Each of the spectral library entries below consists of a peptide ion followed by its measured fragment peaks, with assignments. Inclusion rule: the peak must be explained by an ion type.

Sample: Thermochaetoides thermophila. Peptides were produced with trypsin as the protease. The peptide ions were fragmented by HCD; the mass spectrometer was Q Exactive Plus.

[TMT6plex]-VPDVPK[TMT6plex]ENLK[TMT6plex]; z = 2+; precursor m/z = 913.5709
230.169 / 70 [whole tag]
301.242 / 53 [a1]
329.237 / 89 [b1]
376.274 / 11 [y1]
489.358 / 5 [y2]
541.316 / 49 [b3]
593.879 / 20 [y6^2+]
603.402 / 8 [y3]
640.384 / 15 [b4]
643.413 / 37 [y7^2+]
732.438 / 7 [y4]
749.453 / 86 [y9^2+]
895.504 / 4 [internal-PDVPK[TMT6plex]E]
904.562 / 5 [prec-H2O^2+]
905.060 / 7 [prec-NH3^2+]
1186.751 / 54 [y6]
1285.820 / 39 [y7]
1497.898 / 100 [y9]
Probability correct: 99%

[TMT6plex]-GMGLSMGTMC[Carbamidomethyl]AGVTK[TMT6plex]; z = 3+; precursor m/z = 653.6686
104.053 / 24 [imm M]
133.043 / 13 [imm C(cam)]
230.170 / 30 [whole tag]
289.095 / 10 [internal-C[Carbamidomethyl]AG]
376.274 / 39 [y1]
477.322 / 100 [y2]
576.391 / 21 [y3]
588.337 / 24 [b4]
633.412 / 85 [y4]
657.358 / 18 [b5-H2O]
675.368 / 47 [b5]
704.449 / 42 [y5]
806.409 / 25 [b6]
863.429 / 36 [b7]
864.475 / 26 [y6]
936.483 / 7 [a8]
946.467 / 27 [b8-H2O]
964.478 / 41 [b8]
1077.507 / 7 [b9-H2O]
1095.517 / 19 [b9]
Probability correct: 99%

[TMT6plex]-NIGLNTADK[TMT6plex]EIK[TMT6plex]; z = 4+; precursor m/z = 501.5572
230.170 / 33 [whole tag]
344.212 / 24 [b1]
376.275 / 46 [y1]
429.301 / 7 [a2]
457.297 / 21 [b2]
473.292 / 6 [internal-DK[TMT6plex]]
488.333 / 37 [y4^2+]
489.362 / 19 [y2]
514.317 / 100 [b3]
545.846 / 61 [y5^2+]
581.365 / 48 [y6^2+]
599.406 / 14 [a4]
602.334 / 6 [internal-DK[TMT6plex]E]
618.401 / 14 [y3]
627.401 / 48 [b4]
631.889 / 28 [y7^2+]
679.905 / 20 [y8-H2O^2+]
680.402 / 21 [y8-NH3^2+]
688.910 / 21 [y8^2+]
741.445 / 26 [b5]
Probability correct: 99%